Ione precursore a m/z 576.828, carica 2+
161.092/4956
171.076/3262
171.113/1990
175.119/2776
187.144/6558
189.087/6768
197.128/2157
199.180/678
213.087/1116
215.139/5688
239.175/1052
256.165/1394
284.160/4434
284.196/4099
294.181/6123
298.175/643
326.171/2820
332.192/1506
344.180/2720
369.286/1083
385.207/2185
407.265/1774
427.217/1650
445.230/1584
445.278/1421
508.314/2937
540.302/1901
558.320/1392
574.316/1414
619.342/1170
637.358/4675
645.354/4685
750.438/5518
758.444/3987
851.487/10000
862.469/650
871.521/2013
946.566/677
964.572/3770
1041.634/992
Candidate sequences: {"STLTIETLFK": "99%"}
Modified residues: none | Elemental formula: C53H89N11O17 | Matched intensity: 69% | Bonds covered: 7 of 9 | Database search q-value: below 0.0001 | Protein: UvrABC system protein A (uvrA, Q5LRB1) | Protein positions: 671-680
Identified fragments:
mz,ion
161.092,a2
171.076,b2-18
187.144,int. TL-28
189.087,b2
197.128,int. TL-18
215.139,int. TL
284.160,b3-18
294.181,y2
326.171,int. TIE-18
344.180,int. TIE
385.207,b4-18
407.265,y3
445.230,int. TIET
508.314,y4
619.342,y5-18
637.358,y5
750.438,y6
851.487,y7
946.566,y8-18
964.572,y8

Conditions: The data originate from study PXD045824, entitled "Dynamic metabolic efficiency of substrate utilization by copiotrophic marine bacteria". Species listed for the study: Alteromonas macleodii and Ruegeria pomeroyi DSS-3. Two copiotrophic marine bacteria, Ruegeria pomeroyi DSS-3 and Alteromonas macleodii MIT1002, were grown in batch culture on glucose, acetate, or both at equal carbon equivalents. Growth, uptake, respiration and gene and protein expression were followed through the growth cycle to understand determinants of bacterial growth and carbon use efficiency. Proteomes of biological triplicates were measured by label-free LC-MS/MS. Protease used: trypsin. MS/MS acquired on Orbitrap Fusion.